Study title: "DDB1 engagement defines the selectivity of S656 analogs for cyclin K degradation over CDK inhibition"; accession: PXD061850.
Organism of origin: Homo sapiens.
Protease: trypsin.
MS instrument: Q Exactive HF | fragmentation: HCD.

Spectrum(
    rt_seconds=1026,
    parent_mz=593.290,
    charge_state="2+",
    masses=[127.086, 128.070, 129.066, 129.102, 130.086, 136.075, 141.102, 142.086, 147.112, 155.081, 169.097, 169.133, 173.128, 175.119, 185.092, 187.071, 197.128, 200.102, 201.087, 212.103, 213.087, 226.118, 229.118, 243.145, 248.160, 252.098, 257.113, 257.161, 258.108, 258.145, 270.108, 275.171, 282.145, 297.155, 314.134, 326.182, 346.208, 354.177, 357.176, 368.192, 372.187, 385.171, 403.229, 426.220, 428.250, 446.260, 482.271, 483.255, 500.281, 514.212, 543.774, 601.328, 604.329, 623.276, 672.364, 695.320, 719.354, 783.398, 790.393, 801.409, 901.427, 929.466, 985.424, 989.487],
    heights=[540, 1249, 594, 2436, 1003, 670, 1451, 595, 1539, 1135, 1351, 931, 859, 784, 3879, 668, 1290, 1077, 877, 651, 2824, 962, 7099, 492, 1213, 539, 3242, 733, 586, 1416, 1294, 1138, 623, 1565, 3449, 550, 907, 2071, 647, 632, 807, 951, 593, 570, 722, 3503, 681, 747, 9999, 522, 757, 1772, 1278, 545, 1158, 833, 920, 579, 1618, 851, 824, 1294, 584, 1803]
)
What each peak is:
ion	m/z
y5	500.28
a2	229.12
b3	314.13
b2	257.11
y1-H2O	129.10
internal PGAQ	354.18
y6	601.33
y1	147.11
y2-NH3	258.15
y10	929.47
b1	128.07
y7	672.36
y2	275.17
internal PG	155.08
internal AQ	200.10
y1-NH3	130.09
internal PGA	226.12
b4	385.17
y3	346.21
internal AE	201.09
y8	801.41
y5-NH3	483.26
y2-H2O	257.16
internal EG	187.07
a4	357.18
internal GA	129.07
y4	403.23
internal EGA	258.11
y8-H2O	783.40
internal PG-CO	127.09
b5	514.21
Leading candidate: (+26)-TEGAEATPGAQK
Confidence: probable, 90%
Lower-ranked matches: none close
Modified residues: an acetaldehyde adduct on the N-terminus
Calculated monoisotopic mass: 1184.5673 Da
Bond coverage: 11 of 11
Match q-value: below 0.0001
Taxon: Homo sapiens
Neutral mass: 1184.565 Da